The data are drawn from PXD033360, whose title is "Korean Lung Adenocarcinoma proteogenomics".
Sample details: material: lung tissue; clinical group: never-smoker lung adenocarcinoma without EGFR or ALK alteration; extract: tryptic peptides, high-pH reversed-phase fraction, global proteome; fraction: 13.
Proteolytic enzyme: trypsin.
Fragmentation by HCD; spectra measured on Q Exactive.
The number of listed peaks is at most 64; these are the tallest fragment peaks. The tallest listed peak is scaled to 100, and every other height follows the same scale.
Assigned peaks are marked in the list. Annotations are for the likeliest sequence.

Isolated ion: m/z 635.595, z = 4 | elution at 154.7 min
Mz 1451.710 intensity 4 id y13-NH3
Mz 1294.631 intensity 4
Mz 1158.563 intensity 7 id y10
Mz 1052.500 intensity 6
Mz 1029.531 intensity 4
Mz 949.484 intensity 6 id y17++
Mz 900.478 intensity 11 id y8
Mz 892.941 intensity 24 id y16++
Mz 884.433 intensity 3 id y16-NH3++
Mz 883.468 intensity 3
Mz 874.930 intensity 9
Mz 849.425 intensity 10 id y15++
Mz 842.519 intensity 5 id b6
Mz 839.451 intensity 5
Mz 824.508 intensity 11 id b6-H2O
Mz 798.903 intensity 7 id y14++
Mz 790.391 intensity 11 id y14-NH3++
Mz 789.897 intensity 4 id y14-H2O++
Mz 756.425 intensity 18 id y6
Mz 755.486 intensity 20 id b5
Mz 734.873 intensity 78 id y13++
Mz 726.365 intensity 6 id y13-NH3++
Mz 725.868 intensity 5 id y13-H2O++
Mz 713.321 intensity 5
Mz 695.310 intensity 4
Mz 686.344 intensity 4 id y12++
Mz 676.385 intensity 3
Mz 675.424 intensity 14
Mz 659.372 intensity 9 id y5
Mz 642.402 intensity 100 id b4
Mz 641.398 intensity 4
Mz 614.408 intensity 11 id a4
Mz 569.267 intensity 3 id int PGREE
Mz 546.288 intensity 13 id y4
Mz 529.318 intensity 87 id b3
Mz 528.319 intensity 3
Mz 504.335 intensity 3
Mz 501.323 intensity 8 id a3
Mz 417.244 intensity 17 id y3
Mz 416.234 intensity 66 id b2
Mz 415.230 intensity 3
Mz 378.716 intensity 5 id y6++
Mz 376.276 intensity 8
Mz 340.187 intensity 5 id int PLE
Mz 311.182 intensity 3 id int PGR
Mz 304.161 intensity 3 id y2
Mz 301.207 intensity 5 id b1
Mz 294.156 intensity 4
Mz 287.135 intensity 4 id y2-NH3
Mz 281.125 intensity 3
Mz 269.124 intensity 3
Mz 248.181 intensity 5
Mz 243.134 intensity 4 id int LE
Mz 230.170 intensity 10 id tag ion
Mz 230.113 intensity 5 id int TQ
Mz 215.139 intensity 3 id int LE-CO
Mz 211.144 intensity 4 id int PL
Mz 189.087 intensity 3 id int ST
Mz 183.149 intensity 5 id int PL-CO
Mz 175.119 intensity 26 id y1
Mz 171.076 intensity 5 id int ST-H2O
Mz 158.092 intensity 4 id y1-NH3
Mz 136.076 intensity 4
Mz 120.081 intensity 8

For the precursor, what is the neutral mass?
2538.351 Da, where the mass equals 4 times (m/z − 1.00728).

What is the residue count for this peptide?
A total of 21 residues.

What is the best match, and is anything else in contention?
(tmt)-ADLLLSTQPGREEGSPLELER
ID confidence: 99%

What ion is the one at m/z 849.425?
At m/z 849.425: y15++, corresponding to the last 15 residues (TQPGREEGSPLELER), charge 2+.